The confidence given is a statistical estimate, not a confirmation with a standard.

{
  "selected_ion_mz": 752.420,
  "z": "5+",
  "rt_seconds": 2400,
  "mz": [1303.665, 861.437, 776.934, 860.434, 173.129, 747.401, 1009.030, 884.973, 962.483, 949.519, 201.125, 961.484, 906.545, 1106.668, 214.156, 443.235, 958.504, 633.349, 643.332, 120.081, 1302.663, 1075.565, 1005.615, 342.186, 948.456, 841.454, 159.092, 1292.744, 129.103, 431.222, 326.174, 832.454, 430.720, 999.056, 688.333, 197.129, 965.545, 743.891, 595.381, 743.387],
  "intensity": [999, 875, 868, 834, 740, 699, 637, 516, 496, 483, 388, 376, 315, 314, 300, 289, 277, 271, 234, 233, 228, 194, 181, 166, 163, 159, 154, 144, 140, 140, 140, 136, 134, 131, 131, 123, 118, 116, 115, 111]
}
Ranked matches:
* EELARPLVGVVNAANEVVPGHIHLDDIAEAVKAGVR: about even, 60%
Interpreted peaks: 633.349 -> y18^3+; 949.519 -> y18^2+; 965.545 -> b9; 999.056 -> y19^2+
Likely also present: QITFSEPYWTVSQVFVAKK, charge 3, m/z 753.40; its peaks: 906.545 -> y8; 1005.615 -> y9; 1106.668 -> y10; 1292.744 -> y11

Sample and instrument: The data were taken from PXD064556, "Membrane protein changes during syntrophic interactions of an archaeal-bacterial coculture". Organisms in this study: Nitratidesulfovibrio vulgaris str. Hildenborough and Methanococcus maripaludis S2. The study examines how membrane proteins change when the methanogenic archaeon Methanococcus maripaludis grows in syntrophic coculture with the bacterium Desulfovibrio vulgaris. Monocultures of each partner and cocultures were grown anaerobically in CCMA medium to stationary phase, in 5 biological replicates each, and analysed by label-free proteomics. Experimental condition: material: whole cells; medium: CCMA medium, anaerobic, 37 °C; time: stationary phase. Peptides were generated by digestion with trypsin. MS2 spectra: HCD, acquired on Orbitrap Exploris 480.